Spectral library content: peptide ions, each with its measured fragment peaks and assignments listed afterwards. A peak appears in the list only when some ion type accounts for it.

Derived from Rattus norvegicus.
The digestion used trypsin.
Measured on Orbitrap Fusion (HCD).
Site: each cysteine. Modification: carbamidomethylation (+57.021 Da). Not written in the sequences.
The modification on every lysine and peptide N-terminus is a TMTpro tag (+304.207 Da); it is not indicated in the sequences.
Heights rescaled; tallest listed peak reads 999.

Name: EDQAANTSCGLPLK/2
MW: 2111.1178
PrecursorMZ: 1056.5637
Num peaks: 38
305.214 136 tag ion
406.262 55 a1
434.257 145 b1
451.319 474 y1
549.283 357 b2
564.403 35 y2
649.347 51 a3
661.456 999 y3
677.342 191 b3
720.384 51 a4
748.379 209 b4
774.540 73 y4
791.422 17 a5
819.416 186 b5
831.561 76 y5
905.464 20 a6
933.458 145 b6
991.591 55 y6
1006.508 16 a7
1016.496 30 b7-18
1034.506 60 b7
1047.559 24 parent-18^2+
1048.052 36 parent-17^2+
1078.624 48 y7
1103.528 23 b8-18
1121.538 35 b8
1179.668 29 y8
1253.573 19 a9
1263.557 23 b9-18
1281.570 24 b9
1293.717 25 y9
1321.570 23 b10-17
1338.589 123 b10
1364.752 24 y10
1423.678 75 a11
1433.665 19 b11-18
1451.673 114 b11
1661.808 20 b13
P(correct): 99%

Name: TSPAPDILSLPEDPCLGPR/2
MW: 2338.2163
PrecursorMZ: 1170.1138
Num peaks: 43
175.119 21 y1
213.087 26 internal PD
230.096 13 internal PC-28
255.145 24 y2-17
258.090 38 internal PC
280.165 12 internal SLP-18
298.175 12 internal SLP
305.214 67 tag ion
312.166 28 y3-17
326.170 29 internal PDI
329.193 30 y3
342.129 17 internal PED
371.175 23 internal PCL
378.267 42 a1
406.262 163 b1
425.250 14 y4-17
428.196 21 internal PCLG
442.276 20 y4
465.299 40 a2
475.283 44 b2-18
493.293 152 b2
590.344 16 b3
633.388 72 a4
661.383 153 b4
682.333 37 y6-17
699.360 999 y6
712.296 13 internal PEDPCL
814.387 25 y7
873.463 95 b6
986.546 38 b7
1023.459 12 y9-17
1040.483 67 y9
1041.484 67 y9 iso1
1099.631 16 b8
1153.565 16 y10
1154.566 20 y10 iso1
1186.664 14 b9
1240.598 25 y11
1353.681 13 y12
1354.690 14 y12 iso1
1466.769 16 y13
1678.852 14 y15
1679.854 24 y15 iso1
P(correct): 99%